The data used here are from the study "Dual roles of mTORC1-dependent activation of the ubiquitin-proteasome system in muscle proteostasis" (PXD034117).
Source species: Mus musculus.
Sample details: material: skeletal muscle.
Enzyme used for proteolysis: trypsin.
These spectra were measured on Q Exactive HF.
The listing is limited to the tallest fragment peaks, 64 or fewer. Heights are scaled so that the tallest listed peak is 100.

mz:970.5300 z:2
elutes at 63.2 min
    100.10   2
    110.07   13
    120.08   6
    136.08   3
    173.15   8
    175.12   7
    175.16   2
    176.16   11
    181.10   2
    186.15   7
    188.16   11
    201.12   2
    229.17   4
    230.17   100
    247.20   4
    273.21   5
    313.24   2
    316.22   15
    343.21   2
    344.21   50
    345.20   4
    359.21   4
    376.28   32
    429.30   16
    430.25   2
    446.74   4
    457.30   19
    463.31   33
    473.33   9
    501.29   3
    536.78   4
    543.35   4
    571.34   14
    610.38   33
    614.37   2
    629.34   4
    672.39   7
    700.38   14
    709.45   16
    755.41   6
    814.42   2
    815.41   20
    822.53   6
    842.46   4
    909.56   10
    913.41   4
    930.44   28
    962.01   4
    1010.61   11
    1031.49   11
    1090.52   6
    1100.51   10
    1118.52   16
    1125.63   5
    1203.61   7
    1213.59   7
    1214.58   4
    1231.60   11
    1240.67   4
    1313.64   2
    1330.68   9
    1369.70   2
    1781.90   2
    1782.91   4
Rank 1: [+229.1629]-NLNEDDTSLVFSK[+229.1629], 0.99
PTMs: a TMT 6/10/11-plex tag on the N-terminus and a TMT 6/10/11-plex tag on K13
Chemical formula: C79[13C]8H140N18[15N]2O29
Explained intensity: 80%
Cleavages seen: 12 of 12
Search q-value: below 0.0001
Source protein: Neurolysin, mitochondrial (Nln, Q91YP2)
Residues: 205-217
Species: Mus musculus
Precursor neutral mass: 1939.045 Da
Order taken from the database: none
Interpreted peaks: 120.08: F immonium, 201.12: int. SL, 230.17: intact tag, 316.22: a1, 344.21: b1, 376.28: y1, 429.30: a2, 457.30: b2, 463.31: y2, 543.35: a3, 571.34: b3, 610.38: y3, 672.39: a4, 700.38: b4, 709.45: y4, 815.41: b5, 822.53: y5, 909.56: y6, 913.41: b6-NH3, 930.44: b6, 962.01: prec-NH3^2+, 1010.61: y7, 1031.49: b7, 1090.52: a8, 1100.51: b8-H2O, 1118.52: b8, 1125.63: y8, 1203.61: a9, 1213.59: b9-H2O, 1214.58: b9-NH3, 1231.60: b9, 1240.67: y9, 1313.64: b10-NH3, 1330.68: b10, 1369.70: y10